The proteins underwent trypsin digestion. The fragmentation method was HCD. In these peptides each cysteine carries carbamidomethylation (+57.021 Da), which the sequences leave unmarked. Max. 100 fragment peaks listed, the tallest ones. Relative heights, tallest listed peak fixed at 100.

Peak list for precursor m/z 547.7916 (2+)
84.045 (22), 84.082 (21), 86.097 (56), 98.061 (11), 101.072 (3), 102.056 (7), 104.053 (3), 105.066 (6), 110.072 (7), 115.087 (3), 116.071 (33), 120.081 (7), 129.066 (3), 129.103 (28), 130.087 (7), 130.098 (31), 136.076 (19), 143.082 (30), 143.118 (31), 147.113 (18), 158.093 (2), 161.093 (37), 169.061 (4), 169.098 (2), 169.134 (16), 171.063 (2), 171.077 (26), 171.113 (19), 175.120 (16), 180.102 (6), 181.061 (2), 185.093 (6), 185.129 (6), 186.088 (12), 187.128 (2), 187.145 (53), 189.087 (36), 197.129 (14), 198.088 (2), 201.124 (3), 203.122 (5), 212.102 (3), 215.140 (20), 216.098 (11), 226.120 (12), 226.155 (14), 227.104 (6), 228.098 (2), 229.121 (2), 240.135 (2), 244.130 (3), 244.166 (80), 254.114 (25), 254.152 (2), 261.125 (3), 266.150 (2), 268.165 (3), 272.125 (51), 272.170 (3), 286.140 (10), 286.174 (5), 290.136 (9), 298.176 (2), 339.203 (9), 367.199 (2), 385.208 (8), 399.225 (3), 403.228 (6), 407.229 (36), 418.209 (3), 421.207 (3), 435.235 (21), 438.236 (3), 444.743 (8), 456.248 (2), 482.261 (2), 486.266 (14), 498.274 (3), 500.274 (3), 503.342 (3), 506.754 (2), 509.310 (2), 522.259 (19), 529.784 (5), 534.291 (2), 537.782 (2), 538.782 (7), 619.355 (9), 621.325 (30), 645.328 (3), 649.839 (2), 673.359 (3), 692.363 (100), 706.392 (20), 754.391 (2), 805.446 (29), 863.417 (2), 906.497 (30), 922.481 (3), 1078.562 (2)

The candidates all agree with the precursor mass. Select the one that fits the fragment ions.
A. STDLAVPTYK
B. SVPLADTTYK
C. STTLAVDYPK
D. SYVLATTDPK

C, sequence STTLAVDYPK.

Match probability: 99%
Fragment annotation:
- 147.113: y1
- 244.166: y2
- 407.229: y3
- 522.259: y4
- 621.325: y5
- 692.363: y6
- 805.446: y7
- 403.228: y7^2
- 906.497: y8
- 189.087: b2
- 290.136: b3
- 129.103: y1-H2O
- 130.087: y1-NH3
- 226.155: y2-H2O
- 444.743: y8-H2O^2
- 171.077: b2-H2O
- 272.125: b3-H2O
- 385.208: b4-H2O
- 456.248: b5-H2O
- 161.093: a2
- 538.782: prec-H2O^2
- 143.118: AV-CO internal
- 171.113: AV internal
- 185.129: LA internal
- 187.145: TL-CO internal
- 197.129: TL-H2O internal
- 215.140: TL internal
- 261.125: YP internal
- 286.140: AVD internal
- 399.225: LAVD internal
- 84.082: immonium K-NH3
- 86.097: immonium L/I
- 136.076: immonium Y